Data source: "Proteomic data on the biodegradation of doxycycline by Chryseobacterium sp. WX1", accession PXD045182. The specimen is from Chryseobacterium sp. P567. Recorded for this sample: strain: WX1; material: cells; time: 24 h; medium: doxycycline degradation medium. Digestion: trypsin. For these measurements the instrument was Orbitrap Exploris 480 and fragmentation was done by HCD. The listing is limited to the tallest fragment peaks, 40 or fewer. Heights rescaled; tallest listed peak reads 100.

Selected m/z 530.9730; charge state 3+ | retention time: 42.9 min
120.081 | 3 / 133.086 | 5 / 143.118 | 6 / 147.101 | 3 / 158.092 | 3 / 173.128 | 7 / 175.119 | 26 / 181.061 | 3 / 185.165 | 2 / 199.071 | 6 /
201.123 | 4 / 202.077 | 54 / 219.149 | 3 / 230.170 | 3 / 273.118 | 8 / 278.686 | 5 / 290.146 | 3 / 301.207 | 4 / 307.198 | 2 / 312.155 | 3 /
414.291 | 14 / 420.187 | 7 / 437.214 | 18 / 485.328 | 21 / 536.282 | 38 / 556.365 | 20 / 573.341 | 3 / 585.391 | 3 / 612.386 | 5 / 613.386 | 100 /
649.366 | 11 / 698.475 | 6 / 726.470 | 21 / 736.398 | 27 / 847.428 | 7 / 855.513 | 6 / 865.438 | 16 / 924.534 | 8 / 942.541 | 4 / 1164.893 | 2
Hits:
1. [TMT6plex]-AIAAGIESIVFDR (0.99)
Elemental formula: C69[13C]4H120N17[15N]O21; Calculated mass: 1589.8980 Da; Precursor error: -0.5 ppm; Bonds covered: 12 of 12; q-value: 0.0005; From protein: Large ribosomal subunit protein uL18 (rplR, A0AAD1DW15); Order taken from the database: none
Assignments: immonium F 120.081, y1-NH3 158.092, int. SI-CO 173.128, y1 175.119, int. SI 201.123, tag ion 230.170, y2-NH3 273.118, y2 290.146, b1 301.207, b2 414.291, y3-NH3 420.187, y3 437.214, b3 485.328, y4 536.282, b4 556.365, a5 585.391, b5 613.386, y5 649.366, a6 698.475, b6 726.470, y6 736.398, y7-H2O 847.428, b7 855.513, y7 865.438, b8-H2O 924.534, b8 942.541